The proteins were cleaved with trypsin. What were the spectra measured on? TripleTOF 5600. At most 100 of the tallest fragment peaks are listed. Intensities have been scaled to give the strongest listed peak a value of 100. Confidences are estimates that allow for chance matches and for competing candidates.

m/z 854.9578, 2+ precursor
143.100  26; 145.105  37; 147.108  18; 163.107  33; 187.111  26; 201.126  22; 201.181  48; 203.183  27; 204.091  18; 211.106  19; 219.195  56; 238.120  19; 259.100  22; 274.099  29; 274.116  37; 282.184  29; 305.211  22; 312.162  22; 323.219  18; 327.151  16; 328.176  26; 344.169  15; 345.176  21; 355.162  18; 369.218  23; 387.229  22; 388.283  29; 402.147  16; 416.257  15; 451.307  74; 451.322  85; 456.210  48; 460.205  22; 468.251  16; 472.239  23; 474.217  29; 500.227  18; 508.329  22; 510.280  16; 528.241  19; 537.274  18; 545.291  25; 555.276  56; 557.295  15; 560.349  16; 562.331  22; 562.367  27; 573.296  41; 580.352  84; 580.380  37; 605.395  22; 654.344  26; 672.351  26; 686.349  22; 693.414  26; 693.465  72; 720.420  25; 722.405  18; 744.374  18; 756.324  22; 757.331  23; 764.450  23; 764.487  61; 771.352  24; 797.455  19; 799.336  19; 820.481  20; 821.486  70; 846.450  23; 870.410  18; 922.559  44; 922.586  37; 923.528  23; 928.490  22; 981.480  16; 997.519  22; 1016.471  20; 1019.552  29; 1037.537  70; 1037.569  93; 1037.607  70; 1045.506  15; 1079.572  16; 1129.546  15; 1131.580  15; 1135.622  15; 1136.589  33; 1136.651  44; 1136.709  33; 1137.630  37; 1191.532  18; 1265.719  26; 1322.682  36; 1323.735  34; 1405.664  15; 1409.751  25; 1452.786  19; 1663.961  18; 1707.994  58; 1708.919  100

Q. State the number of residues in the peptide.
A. 14 residues.

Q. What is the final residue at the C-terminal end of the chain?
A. That is lysine (K).

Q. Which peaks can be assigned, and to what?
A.
mz,ion
1037.569,y7
451.322,y1
580.352,y2
764.487,y4
555.276,b6-H2O
1136.651,y8
922.559,y6
573.296,b6
282.184,b3-H2O
1019.552,y7-H2O
654.344,b7-H2O
1265.719,y9
672.351,b7
187.111,b2
1409.751,y11
846.450,p-NH3++
369.218,b4-H2O
387.229,b4
345.176,SLSG internal
1016.471,b11
870.410,b9-H2O
510.280,y7-H2O++

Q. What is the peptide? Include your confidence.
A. {"VSLSGEVDTGAIEK[iTRAQ8plex]": 0.99}

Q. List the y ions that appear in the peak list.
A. y1, y2, y4, y6, y7, y8, y9 and y11.

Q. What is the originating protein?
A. Mitochondrial outer membrane protein porin (Ahy_A03g010952, A0A445DP69), residues 310 to 323.

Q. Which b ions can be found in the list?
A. b2, b4, b6, b7 and b11.